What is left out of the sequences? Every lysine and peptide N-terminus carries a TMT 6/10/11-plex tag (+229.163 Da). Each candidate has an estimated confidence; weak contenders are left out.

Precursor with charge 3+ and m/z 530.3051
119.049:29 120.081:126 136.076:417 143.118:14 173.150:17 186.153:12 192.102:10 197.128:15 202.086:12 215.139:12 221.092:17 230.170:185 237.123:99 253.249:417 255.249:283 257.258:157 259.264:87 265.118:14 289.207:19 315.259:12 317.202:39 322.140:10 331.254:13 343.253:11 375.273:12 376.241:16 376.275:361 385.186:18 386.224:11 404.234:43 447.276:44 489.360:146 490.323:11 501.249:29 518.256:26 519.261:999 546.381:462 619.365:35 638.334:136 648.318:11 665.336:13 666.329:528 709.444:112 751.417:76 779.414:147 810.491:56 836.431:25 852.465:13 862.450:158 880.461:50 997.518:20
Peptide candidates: {"SSDFLTYGLK": 0.80, "SSDFLTYGIK": 0.20}
Fragment assignments under the best match:
120.081,imm. F
136.076,imm. Y
197.128,int. LT-H2O
215.139,int. LT
221.092,int. YG
230.170,whole tag
237.123,int. TY-CO
265.118,int. TY
289.207,a1
317.202,b1
322.140,int. TYG
376.241,a2
376.275,y1
386.224,b2-H2O
404.234,b2
489.360,y2
501.249,b3-H2O
519.261,b3
546.381,y3
638.334,a4
648.318,b4-H2O
666.329,b4
709.444,y4
751.417,a5
779.414,b5
810.491,y5
852.465,a6
862.450,b6-H2O
880.461,b6

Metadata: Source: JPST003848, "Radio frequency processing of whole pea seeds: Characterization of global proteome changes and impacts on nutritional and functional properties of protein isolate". In terms of species, the sample is from Lathyrus oleraceus subsp. oleraceus. The sample: material: seed protein isolate. Protease: trypsin. Instrument | Q Exactive.